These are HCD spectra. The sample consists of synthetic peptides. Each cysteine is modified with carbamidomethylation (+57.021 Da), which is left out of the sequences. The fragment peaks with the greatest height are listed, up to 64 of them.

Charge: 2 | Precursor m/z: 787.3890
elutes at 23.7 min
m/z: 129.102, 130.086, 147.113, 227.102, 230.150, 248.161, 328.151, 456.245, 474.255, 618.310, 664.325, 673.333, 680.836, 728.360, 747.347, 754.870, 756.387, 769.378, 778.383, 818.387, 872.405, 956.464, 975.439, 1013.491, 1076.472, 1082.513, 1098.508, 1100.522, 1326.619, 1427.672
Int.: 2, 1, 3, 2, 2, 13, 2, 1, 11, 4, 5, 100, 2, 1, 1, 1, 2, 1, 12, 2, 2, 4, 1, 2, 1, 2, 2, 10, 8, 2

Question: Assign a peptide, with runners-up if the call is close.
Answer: {"LDIREEAEGSPETK": "near certain"}

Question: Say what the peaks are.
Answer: [(129.10, "y1-H2O"), (130.09, "y1-NH3"), (147.11, "y1"), (227.10, "int. PE"), (230.15, "y2-H2O"), (248.16, "y2"), (328.15, "int. PET"), (456.25, "y4-H2O"), (474.26, "y4"), (618.31, "y6"), (664.33, "y12-H2O^2+"), (673.33, "y12^2+"), (747.35, "y7"), (756.39, "b6"), (778.38, "precursor-H2O^2+"), (818.39, "y8"), (956.46, "b8"), (1013.49, "b9"), (1076.47, "y10"), (1082.51, "b10-H2O"), (1100.52, "b10"), (1326.62, "b12"), (1427.67, "b13")]

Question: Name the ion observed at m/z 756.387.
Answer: It is b6 at m/z 756.387: the first 6 residues (LDIREE), charge 1+.